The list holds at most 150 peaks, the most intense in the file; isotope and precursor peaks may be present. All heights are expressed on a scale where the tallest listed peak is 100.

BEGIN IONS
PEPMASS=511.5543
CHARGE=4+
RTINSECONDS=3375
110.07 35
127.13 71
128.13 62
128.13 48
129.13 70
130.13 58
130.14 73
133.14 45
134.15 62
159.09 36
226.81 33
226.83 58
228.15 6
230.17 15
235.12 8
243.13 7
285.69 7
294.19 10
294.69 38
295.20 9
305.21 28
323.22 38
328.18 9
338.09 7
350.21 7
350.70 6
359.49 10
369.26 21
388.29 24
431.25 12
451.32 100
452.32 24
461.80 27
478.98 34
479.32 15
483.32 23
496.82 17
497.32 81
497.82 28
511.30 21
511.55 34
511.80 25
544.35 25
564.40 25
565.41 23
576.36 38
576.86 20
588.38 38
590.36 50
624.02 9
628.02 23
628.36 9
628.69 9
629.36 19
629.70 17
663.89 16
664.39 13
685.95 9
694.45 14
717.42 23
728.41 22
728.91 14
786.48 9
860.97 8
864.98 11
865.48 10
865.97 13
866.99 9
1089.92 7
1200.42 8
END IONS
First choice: (+304.21)-K(+304.21)ANAWFEHK(+304.21)
Assignment confidence: near certain, 99%
Molecular formula: C77[13C]21H150N18[15N]6O22
Share of listed intensity explained: 63%
Organism: Bdellovibrio bacteriovorus
Precursor neutral mass: 2042.188 Da
Stretches of unproven order: A2-N3
Fragment annotation: y1 = 451.32; y2 = 588.38; y2²⁺ = 294.69; y3 = 717.42; b1²⁺ = 369.26; b3²⁺ = 461.80; b4²⁺ = 497.32; b5²⁺ = 590.36; b6²⁺ = 663.89; b7²⁺ = 728.41; y3-H2O²⁺ = 350.21; precursor⁴⁺ = 511.55; H immonium = 110.07; W immonium = 159.09; tag ion = 305.21; reporter ion = 127.13; reporter ion = 128.13; reporter ion = 128.13; reporter ion = 129.13; reporter ion = 130.13; reporter ion = 130.14; reporter ion = 133.14; reporter ion = 134.15; y2²⁺ 13C = 295.20; y3-H2O²⁺ 13C = 350.70; y1 13C = 452.32; b4²⁺ 13C = 497.82; precursor⁴⁺ 13C = 511.80; b6²⁺ 13C = 664.39; b7²⁺ 13C = 728.91

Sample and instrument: In terms of species, the sample is from Bdellovibrio bacteriovorus HD100. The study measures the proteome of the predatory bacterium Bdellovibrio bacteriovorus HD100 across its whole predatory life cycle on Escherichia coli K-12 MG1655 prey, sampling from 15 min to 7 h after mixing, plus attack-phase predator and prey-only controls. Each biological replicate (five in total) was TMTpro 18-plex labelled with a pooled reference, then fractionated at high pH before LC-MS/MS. Recorded for this sample: strain: HD100 and K-12 MG1655; material: cell pellet; genotype: wild type; medium: Ca/HEPES buffer. Digestion was done with trypsin. Spectrometer: Orbitrap Fusion Lumos.